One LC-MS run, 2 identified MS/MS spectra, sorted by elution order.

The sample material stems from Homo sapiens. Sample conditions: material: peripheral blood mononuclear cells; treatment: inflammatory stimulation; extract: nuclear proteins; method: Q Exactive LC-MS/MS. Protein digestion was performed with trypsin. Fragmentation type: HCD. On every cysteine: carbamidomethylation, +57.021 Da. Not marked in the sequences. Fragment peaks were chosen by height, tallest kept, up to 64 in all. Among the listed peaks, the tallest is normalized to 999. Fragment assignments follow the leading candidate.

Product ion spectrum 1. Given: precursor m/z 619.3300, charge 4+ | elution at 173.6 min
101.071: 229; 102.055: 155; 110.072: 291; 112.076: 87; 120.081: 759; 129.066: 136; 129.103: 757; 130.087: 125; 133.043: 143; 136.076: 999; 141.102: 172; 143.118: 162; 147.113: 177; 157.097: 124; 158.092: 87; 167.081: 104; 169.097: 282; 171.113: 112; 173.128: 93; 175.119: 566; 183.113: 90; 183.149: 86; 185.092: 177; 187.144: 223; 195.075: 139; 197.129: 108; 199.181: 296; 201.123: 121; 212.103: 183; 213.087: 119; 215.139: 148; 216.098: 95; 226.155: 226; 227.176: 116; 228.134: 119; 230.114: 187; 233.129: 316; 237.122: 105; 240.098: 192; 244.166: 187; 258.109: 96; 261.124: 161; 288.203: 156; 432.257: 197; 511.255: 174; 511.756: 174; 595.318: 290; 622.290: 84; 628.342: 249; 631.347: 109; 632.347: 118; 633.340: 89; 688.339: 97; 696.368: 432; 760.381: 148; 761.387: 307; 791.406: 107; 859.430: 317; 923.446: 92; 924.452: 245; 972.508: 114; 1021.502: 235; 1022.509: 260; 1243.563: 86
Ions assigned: 101.071 is a1; 102.055 is Imm-E; 136.076 is Imm-Y; 158.092 is y1-17; 175.119 is y1; 230.114 is a2; 240.098 is b2-18; 258.109 is b2; 288.203 is y2; 432.257 is y4; 595.318 is y5; 696.368 is y6; 859.430 is y7; 972.508 is y8
Matches:
1) QEPSPKPNNKTPAILYTYSGLR | fairly confident
Protein match: Cleavage and polyadenylation specificity factor subunit 7 (CPSF7, Q8N684) | Taxon: Homo sapiens

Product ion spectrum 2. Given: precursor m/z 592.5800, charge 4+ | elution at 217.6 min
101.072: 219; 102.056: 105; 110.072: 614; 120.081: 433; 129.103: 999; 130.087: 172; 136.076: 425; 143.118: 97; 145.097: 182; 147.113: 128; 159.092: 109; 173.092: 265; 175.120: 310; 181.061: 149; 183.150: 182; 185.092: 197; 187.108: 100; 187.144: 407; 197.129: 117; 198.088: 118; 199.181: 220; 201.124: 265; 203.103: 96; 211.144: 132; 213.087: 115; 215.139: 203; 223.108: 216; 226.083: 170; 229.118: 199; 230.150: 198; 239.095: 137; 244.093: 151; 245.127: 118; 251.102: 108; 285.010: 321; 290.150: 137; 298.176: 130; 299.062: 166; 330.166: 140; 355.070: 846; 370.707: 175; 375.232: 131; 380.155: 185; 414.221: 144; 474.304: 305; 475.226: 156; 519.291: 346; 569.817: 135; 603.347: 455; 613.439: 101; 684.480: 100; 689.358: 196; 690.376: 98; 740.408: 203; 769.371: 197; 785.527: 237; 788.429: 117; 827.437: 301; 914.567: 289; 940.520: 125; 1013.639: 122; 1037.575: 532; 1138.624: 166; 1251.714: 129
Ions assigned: 101.072 is a1; 102.056 is Imm-E; 110.072 is Imm-H; 175.120 is y1; 226.083 is b2-18; 244.093 is b2; 245.127 is y2-17; 298.176 is internal PLS; 330.166 is internal DLT; 370.707 is y6^2; 375.232 is y3; 414.221 is y7^2; 474.304 is y4; 519.291 is y9^2; 569.817 is y10^2; 603.347 is y5; 740.408 is y6; 769.371 is b7-18; 827.437 is y7; 940.520 is y8; 1037.575 is y9; 1138.624 is y10; 1251.714 is y11
Matches:
1) QDLTTLDVTKLTPLSHEVISR picked at isotope +1 | fairly confident